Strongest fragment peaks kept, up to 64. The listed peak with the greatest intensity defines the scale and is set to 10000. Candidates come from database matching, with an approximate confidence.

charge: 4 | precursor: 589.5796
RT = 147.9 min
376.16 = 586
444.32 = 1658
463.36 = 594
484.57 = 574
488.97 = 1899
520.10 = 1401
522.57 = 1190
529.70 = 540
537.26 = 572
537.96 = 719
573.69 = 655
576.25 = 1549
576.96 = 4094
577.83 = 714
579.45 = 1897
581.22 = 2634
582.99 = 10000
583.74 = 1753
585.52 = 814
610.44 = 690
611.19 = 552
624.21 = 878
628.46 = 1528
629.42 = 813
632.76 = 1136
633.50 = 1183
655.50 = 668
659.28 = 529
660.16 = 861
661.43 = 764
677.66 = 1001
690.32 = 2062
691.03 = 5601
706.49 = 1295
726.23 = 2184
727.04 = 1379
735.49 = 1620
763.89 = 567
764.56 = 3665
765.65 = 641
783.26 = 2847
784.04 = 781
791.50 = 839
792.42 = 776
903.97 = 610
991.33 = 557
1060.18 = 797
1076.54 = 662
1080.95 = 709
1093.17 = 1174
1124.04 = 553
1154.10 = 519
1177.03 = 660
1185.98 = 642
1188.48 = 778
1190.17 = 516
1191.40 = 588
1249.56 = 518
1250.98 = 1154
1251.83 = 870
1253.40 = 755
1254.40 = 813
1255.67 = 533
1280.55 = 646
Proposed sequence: (tmt)-LTPSYNADILLSHLHYLR
Reliability: 99%
Calculated mass: 2354.2950 Da
Mass error: -2.4 ppm
Backbone bonds with an ion: 9 of 17
Source protein: Transcriptional regulator ERG (ERG, P11308)
Residues: 179-196
Observed mass: 2354.289 Da
Stretches of unproven order: L1-T2, P3-S4, S12-R18
Annotated peaks:
m/z 463.36: y7(2+)
m/z 520.10: y8(2+)
m/z 576.25: y9(2+)
m/z 632.76: y10(2+)
m/z 726.23: y12(2+)
m/z 783.26: y13(2+)
m/z 522.57: y13(3+)
m/z 444.32: b2
m/z 628.46: b4
m/z 791.50: b5
m/z 488.97: b7(2+)
m/z 610.44: b4-18
m/z 690.32: y11(2+) or b16(3+)
m/z 629.42: b4 iso1

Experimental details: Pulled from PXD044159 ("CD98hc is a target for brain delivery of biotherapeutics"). Sample species: Homo sapiens. Peptides were produced with trypsin as the protease. Acquired on Orbitrap Fusion with CID. Fragment m/z values are accurate only to about 0.5.